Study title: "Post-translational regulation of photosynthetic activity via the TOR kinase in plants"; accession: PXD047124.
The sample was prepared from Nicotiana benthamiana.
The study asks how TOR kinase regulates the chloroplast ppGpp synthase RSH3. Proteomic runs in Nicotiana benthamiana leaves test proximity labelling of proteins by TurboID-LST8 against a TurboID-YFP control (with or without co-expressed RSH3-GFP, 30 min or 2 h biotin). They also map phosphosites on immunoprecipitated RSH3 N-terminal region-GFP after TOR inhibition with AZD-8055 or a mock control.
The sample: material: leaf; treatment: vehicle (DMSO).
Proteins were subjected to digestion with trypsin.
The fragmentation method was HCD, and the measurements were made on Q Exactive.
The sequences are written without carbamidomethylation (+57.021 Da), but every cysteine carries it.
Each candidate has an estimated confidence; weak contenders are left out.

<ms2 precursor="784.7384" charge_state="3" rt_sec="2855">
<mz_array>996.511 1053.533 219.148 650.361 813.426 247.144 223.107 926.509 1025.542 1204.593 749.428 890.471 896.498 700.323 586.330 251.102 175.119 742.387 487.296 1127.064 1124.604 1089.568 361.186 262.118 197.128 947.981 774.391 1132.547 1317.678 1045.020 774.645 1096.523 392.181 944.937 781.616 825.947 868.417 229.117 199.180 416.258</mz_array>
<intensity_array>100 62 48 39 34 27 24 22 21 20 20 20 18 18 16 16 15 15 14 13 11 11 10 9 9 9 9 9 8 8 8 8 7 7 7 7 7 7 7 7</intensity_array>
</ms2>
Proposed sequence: VFNPDEQREIVEFVYALQR
Certainty: 0.99
Alternative assignments: -
Modifications: none | Molecular formula: C107H162N28O32 | Theoretical neutral mass: 2351.1910 Da | Precursor mass error: +1.0 ppm | Bonds covered: 14 of 18 | Source protein: M6A demethylase (ALKB1, A0A8G0QBX5) | Protein positions: 171-189 | Residues whose order the peaks leave open: Q7-I10, L17-Q18
Peak assignments: 175.119 = y1, 416.258 = y3, 487.296 = y4, 650.361 = y5, 749.428 = y6, 896.498 = y7, 1025.542 = y8, 1124.604 = y9, 825.947 = y13 2+, 890.471 = y14 2+, 947.981 = y15 2+, 996.511 = y16 2+, 1053.533 = y17 2+, 1127.064 = y18 2+, 247.144 = b2, 361.186 = b3, 1045.020 = y17-NH3 2+, 219.148 = a2, 229.117 = internal VE, 262.118 = internal FN